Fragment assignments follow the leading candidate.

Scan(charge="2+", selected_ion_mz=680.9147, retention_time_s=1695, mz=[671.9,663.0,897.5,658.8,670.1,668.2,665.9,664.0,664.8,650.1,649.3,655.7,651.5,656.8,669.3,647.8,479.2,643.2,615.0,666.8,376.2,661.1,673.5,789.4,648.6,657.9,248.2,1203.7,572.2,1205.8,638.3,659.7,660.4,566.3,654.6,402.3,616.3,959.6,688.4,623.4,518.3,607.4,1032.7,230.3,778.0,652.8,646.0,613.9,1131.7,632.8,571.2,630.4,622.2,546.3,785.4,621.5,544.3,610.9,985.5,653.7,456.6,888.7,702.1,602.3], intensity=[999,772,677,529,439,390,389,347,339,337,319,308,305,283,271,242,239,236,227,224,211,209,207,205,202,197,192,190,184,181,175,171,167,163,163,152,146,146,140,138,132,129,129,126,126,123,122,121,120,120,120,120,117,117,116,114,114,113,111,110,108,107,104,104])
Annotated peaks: y1+ +K[TMT6plex] = 376.2 | y3+ +AA = 518.3 | y4+ +K[Acetyl] = 688.4 | y5+ +T = 789.4 | y6+ +V = 888.7 | y7+ +A = 959.6 | b2+ +[TMT6plex]-GD = 402.3 | b4+ +AV = 572.2 | b8+ = 985.5 | prec-H2O++ = 671.9
Best hit: [TMT6plex]-GDAVTK[Acetyl]AAK[TMT6plex], probability 0.99
Modifications: a TMT 6/10/11-plex tag on the N-terminus, acetylation on K6 and a TMT 6/10/11-plex tag on K9
Error: +1.5 ppm
Share of listed intensity explained: 17%
Backbone bonds with an ion: 6 of 8
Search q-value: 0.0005
Protein: Proteasome activator complex subunit 1 (PSME1, Q06323)
Location: 182-190
Protein's organism: Homo sapiens
Residues the ladder does not order: G1-D2

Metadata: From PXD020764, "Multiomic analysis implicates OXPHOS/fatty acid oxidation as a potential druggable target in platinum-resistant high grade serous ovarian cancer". Biological source: Homo sapiens. The sample: material: cells; health: high grade serous ovarian cancer; extract: acetyl-lysine peptide enrichment (acetylome); multiplexed conditions: cell line pairs (platinum-sensitive and resistant), carboplatin 8 h, 24 h or vehicle, plus bridge channel. Cleaved with trypsin. Acquisition details: instrument Orbitrap Fusion, fragmentation CID. Fragments were measured at unit resolution, so match them within 0.5 m/z.